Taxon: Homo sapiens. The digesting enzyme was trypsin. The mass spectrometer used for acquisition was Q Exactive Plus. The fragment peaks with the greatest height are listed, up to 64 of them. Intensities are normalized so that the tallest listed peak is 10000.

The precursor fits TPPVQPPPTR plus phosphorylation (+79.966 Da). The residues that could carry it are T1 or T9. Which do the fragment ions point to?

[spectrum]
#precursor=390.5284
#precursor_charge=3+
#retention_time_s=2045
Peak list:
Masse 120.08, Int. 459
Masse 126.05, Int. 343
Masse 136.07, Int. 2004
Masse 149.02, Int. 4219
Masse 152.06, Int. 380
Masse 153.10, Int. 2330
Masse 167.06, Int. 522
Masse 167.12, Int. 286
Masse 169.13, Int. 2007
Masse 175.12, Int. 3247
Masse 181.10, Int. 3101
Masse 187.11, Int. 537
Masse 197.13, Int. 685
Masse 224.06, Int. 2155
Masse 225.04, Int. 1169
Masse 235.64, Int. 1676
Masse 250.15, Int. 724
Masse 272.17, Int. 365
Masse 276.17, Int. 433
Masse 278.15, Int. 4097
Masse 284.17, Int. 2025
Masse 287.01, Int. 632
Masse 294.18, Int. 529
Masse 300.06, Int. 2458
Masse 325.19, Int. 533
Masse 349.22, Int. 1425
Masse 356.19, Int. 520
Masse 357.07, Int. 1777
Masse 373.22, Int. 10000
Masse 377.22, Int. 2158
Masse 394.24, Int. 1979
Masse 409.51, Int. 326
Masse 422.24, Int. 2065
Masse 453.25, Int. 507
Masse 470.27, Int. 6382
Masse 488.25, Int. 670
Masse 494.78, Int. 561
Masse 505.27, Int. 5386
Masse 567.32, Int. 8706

Take y3+ at 373.22, y4+ at 470.27 and y5+ at 567.32: this evidence fits T1 and not T9. The location is T1: T(+79.97)PPVQPPPTR.

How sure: 0.99
Ion assignments: y1+ (175.12) | y2+ (276.17) | y3+ (373.22) | y3++ (187.11) | y4+ (470.27) | y4++ (235.64) | y5+ (567.32) | y5++ (284.17) | y9++ (494.78) | y3-NH3+ (356.19) | y4-NH3+ (453.25) | b2-H3PO4+ (181.10) | b3-H3PO4+ (278.15) | b4-H3PO4+ (377.22) | b5-H3PO4+ (505.27) | internal-PV-CO (169.13) | internal-PV (197.13) | internal-PPV (294.18) | internal-PVQ (325.19) | internal-PPVQ (422.24)